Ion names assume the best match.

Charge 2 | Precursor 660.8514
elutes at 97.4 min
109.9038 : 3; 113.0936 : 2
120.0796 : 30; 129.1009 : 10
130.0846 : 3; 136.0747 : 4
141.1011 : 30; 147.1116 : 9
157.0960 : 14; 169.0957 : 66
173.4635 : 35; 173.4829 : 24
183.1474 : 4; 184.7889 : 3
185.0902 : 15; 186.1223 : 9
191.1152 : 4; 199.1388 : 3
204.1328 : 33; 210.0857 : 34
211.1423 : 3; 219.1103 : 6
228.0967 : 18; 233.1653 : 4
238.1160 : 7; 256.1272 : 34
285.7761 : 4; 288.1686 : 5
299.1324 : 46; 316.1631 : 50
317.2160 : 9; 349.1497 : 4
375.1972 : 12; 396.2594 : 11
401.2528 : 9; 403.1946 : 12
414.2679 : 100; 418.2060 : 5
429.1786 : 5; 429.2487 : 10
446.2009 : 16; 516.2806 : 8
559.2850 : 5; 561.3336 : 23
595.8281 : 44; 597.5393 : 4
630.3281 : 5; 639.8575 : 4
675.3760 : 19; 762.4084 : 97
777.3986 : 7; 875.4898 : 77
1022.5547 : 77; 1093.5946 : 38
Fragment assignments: 120.0796 [imm F] | 129.1009 [y1-H2O] | 130.0846 [y1-NH3] | 141.1011 [int(PA-CO)] | 147.1116 [y1] | 169.0957 [int(PA)] | 183.1474 [int(PL-CO)] | 186.1223 [y2-H2O] | 191.1152 [int(AF-CO)] | 204.1328 [y2] | 210.0857 [b2-H2O] | 211.1423 [int(PL)] | 219.1103 [int(AF)] | 228.0967 [b2] | 299.1324 [b3] | 316.1631 [int(PAF)] | 317.2160 [y3] | 349.1497 [int(SNF)] | 396.2594 [y4-H2O] | 414.2679 [y4] | 418.2060 [a4] | 429.2487 [y8-H2O++] | 446.2009 [b4] | 516.2806 [int(PAFLS)] | 559.2850 [b5] | 561.3336 [y5] | 595.8281 [y11++] | 675.3760 [y6] | 762.4084 [y7] | 875.4898 [y8] | 1022.5547 [y9] | 1093.5946 [y10]
Putative peptide: [Carbamyl]-SPAFLSNFPLGK - 90%
Formula: C62H93N15O17
Theoretical neutral mass: 1319.6874 Da
Mass error: +0.7 ppm
Intensity explained: 81%
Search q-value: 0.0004
Source protein: DNA-directed RNA polymerase II subunit RPB7 (ROHU_014470, A0A498NTK4)
Protein positions: 199-210
Protein's organism: Labeo rohita
Order not fixed by the main ion series: none

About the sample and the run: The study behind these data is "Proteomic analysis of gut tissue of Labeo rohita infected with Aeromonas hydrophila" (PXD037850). The material is from Labeo rohita. Proteomic comparison of intestine tissue of Labeo rohita (rohu) infected with Aeromonas hydrophila versus PBS-injected controls, sampled 48 hours after challenge. Label-free discovery proteomics on four pooled samples per group, with targeted SRM validation. Recorded for this sample: material: intestine tissue; treatment: vehicle (PBS injection); time: 48 hours post infection. Proteins were cut into peptides with trypsin. Precursors were fragmented using HCD; instrument: Orbitrap Fusion.